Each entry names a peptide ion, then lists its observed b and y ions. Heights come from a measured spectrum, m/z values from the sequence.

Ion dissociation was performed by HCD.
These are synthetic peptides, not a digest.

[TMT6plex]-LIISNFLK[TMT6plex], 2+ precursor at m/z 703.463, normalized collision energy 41
343.254 | 100 [b1];
376.276 | 52 [y1];
456.338 | 74 [b2];
489.360 | 23 [y2];
569.422 | 31 [b3];
636.428 | 17 [y3];
656.454 | 14 [b4];
750.471 | 17 [y4];
770.497 | 20 [b5];
837.503 | 42 [y5];
917.566 | 20 [b6];
950.587 | 28 [y6];
1030.650 | 8 [b7];
1063.671 | 20 [y7]

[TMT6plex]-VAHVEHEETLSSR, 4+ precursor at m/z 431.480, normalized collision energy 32
175.095 | 1 [y3^2];
175.119 | 15 [y1];
231.637 | 2 [y4^2];
262.151 | 13 [y2];
269.171 | 18 [b3^2];
301.506 | 9 [b6^3];
318.705 | 5 [b4^2];
329.239 | 10 [b1];
344.521 | 16 [b7^3];
349.183 | 100 [y3];
383.226 | 16 [b5^2];
387.535 | 26 [b8^3];
400.276 | 35 [b2];
421.217 | 8 [b9^3];
451.756 | 61 [b6^2];
462.267 | 45 [y4];
479.733 | 8 [y8^2];
516.277 | 39 [b7^2];
537.335 | 26 [b3];
544.254 | 2 [y9^2];
563.315 | 43 [y5];
580.799 | 33 [b8^2];
593.789 | 4 [y10^2];
631.322 | 11 [b9^2];
636.403 | 15 [b4];
692.357 | 13 [y6];
765.446 | 37 [b5];
821.400 | 7 [y7];
902.505 | 1 [b6];
958.459 | 2 [y8]

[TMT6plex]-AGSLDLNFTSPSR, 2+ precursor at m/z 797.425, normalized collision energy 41
175.119 | 28 [y1];
262.151 | 2 [y2];
301.207 | 21 [b1];
358.229 | 14 [b2];
359.204 | 21 [y3];
445.261 | 26 [b3];
446.236 | 14 [y4];
547.283 | 8 [y5];
558.345 | 14 [b4];
673.372 | 100 [b5];
694.352 | 7 [y6];
786.456 | 21 [b6];
808.395 | 7 [y7];
900.499 | 37 [b7];
921.479 | 53 [y8];
1036.506 | 6 [y9];
1047.567 | 6 [b8];
1148.615 | 2 [b9];
1149.590 | 3 [y10];
1235.647 | 1 [b10];
1236.622 | 3 [y11];
1293.643 | 8 [y12]

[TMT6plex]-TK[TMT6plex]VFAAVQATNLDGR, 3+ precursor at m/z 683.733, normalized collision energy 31
175.119 | 11 [y1];
232.140 | 100 [y2];
331.218 | 3 [b1];
338.175 | 2 [y6^2];
344.742 | 8 [b2^2];
347.167 | 6 [y3];
394.276 | 20 [b3^2];
460.251 | 4 [y4];
467.810 | 32 [b4^2];
503.328 | 45 [b5^2];
538.847 | 82 [b6^2];
574.294 | 7 [y5];
588.381 | 71 [b7^2];
652.411 | 72 [b8^2];
675.342 | 21 [y6];
687.929 | 28 [b9^2];
738.453 | 12 [b10^2];
746.379 | 32 [y7];
795.474 | 9 [b11^2];
852.016 | 5 [b12^2];
859.991 | 5 [y14^2];
874.438 | 44 [y8];
909.530 | 59 [b13^2];
938.041 | 9 [b14^2];
973.506 | 21 [y9];
1005.650 | 4 [b5];
1044.543 | 19 [y10];
1076.687 | 14 [b6];
1115.580 | 16 [y11];
1175.755 | 13 [b7];
1262.649 | 11 [y12];
1361.717 | 4 [y13]

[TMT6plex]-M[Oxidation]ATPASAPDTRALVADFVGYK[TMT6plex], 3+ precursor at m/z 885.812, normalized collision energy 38
376.276 | 21 [y1];
377.206 | 6 [b1];
448.243 | 5 [b2];
539.339 | 6 [y2];
549.290 | 10 [b3];
596.361 | 21 [y3];
695.429 | 7 [y4];
717.380 | 1 [b5];
734.430 | 2 [y11^2];
784.954 | 100 [y12^2];
804.412 | 3 [b6];
842.497 | 26 [y5];
875.449 | 27 [b7];
890.993 | 4 [y14^2];
907.469 | 4 [b16^2];
926.512 | 3 [y15^2];
957.524 | 5 [y6];
970.028 | 2 [y16^2];
1005.547 | 3 [y17^2];
1028.561 | 8 [y7];
1054.073 | 22 [y18^2];
1087.529 | 4 [b9];
1104.597 | 3 [y19^2];
1127.630 | 3 [y8];
1140.115 | 9 [y20^2];
1140.580 | 6 [b20^2];
1240.714 | 1 [y9];
1311.751 | 3 [y10];
1568.900 | 1 [y12]

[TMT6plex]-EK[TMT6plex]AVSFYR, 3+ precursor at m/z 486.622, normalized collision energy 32
175.119 | 66 [y1];
338.182 | 3 [y2];
358.739 | 13 [b2^2];
359.213 | 7 [b1];
394.258 | 19 [b3^2];
443.792 | 23 [b4^2];
485.251 | 3 [y3];
550.327 | 24 [y7^2];
560.842 | 100 [b6^2];
572.283 | 11 [y4];
642.374 | 65 [b7^2];
671.351 | 6 [y5];
742.388 | 9 [y6];
973.608 | 3 [b5]

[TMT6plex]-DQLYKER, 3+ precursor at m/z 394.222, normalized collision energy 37
175.119 | 52 [y1];
216.632 | 2 [y3^2];
298.164 | 5 [y4^2];
304.162 | 25 [y2];
345.197 | 48 [b1];
354.706 | 2 [y5^2];
432.257 | 54 [y3];
473.256 | 100 [b2];
586.340 | 24 [b3];
595.320 | 47 [y4];
708.404 | 4 [y5];
749.403 | 2 [b4]

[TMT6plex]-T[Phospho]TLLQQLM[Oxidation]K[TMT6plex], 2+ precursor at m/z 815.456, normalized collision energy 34
376.276 | 100 [y1];
411.184 | 90 [b1];
512.232 | 13 [b2];
523.311 | 40 [y2];
625.316 | 36 [b3];
636.395 | 32 [y3];
738.400 | 46 [b4];
764.454 | 40 [y4];
866.459 | 27 [b5];
892.512 | 35 [y5];
994.517 | 21 [b6];
1005.596 | 32 [y6];
1107.601 | 9 [b7];
1118.681 | 13 [y7];
1219.728 | 27 [y8]